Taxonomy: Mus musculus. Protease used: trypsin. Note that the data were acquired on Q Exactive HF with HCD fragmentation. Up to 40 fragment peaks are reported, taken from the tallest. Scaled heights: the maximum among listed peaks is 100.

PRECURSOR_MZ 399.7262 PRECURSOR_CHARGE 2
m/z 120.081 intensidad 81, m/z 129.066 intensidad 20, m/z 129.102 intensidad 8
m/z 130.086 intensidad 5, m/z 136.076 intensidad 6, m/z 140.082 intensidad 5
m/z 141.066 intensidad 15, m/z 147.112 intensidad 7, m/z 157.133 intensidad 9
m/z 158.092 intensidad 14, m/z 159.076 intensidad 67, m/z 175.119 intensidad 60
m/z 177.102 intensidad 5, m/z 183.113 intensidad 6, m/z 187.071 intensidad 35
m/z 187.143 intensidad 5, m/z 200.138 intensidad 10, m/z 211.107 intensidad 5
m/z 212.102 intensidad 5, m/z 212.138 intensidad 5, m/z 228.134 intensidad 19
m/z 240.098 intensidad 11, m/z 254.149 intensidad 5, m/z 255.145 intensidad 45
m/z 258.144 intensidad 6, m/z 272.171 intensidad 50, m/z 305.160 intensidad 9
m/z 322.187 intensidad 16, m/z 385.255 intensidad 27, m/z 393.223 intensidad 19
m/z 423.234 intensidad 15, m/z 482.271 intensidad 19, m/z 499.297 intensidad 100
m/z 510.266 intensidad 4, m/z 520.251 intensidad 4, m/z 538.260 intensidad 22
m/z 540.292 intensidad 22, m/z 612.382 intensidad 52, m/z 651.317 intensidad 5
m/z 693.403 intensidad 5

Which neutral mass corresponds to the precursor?
Take the m/z, subtract 1.00728, multiply what remains by 2, and you get 797.438 Da.

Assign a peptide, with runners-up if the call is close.
DALNIPR, probability 99%

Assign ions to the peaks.
y1-NH3 158.092 | a2 159.076 | y1 175.119 | b2 187.071 | int. LN-CO 200.138 | int. LN 228.134 | y2-NH3 255.145 | y2 272.171 | y3 385.255 | y4-NH3 482.271 | y4 499.297 | y5 612.382